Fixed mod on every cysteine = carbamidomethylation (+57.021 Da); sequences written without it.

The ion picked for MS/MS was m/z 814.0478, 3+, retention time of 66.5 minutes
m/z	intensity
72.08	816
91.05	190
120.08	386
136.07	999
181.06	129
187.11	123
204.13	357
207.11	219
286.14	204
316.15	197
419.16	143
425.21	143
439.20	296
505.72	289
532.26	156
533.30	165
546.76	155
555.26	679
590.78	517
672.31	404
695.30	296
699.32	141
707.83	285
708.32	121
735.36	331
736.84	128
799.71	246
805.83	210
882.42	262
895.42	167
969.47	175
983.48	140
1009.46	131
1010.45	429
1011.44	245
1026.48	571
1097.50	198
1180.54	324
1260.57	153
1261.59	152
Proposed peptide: HADEEITVDVAYAGSFSDSAK(+43.01)GK
ID confidence: likely
Close rivals: HADEEITVDVAYAGSFSDSAKGK(+43.01) - unlikely
The fragments leave the site open.
From protein: ABC transporter (HFX_1477, I3R4M5)
Residues: 220-242
Organism: Haloferax mediterranei
Observed mass: 2439.122 Da
Fragment matches (first sequence):
mz,ion
72.08,V immonium
120.08,F immonium
136.07,Y immonium
187.11,y2-NH3
204.13,y2
286.14,DVA internal
316.15,y6-NH3 2+
439.20,b8-H2O 2+
505.72,b9 2+
533.30,y5
555.26,b10 2+
590.78,b11 2+
672.31,b12 2+
695.30,b6
707.83,b13 2+
735.36,y7
882.42,y8
895.42,b8
969.47,y9
1009.46,y10-NH3
1010.45,b9
1026.48,y10
1097.50,y11
1180.54,b11
1260.57,y12

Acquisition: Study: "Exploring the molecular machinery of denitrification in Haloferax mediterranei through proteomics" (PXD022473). The origin of the sample is Haloferax mediterranei ATCC 33500. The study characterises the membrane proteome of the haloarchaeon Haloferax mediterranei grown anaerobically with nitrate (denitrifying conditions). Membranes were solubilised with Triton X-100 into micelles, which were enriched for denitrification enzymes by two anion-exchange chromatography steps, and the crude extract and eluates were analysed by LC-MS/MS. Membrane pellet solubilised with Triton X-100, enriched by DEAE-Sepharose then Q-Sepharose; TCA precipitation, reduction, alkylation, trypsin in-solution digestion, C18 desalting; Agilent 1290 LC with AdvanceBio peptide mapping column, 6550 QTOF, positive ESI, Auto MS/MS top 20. Sample details: strain: R-4 (ATCC 33500); material: membrane fraction (detergent micelles); genotype: wild type; treatment: anaerobic with 50 mM nitrate (denitrifying); time: 6 days anaerobic incubation; medium: 20% salt water with 0.5% yeast extract; extract: Triton X-100 solubilised membrane proteins; method: reversed-phase peptide LC, positive ESI QTOF, Auto MS/MS. Digested with trypsin. Fragmentation by CID.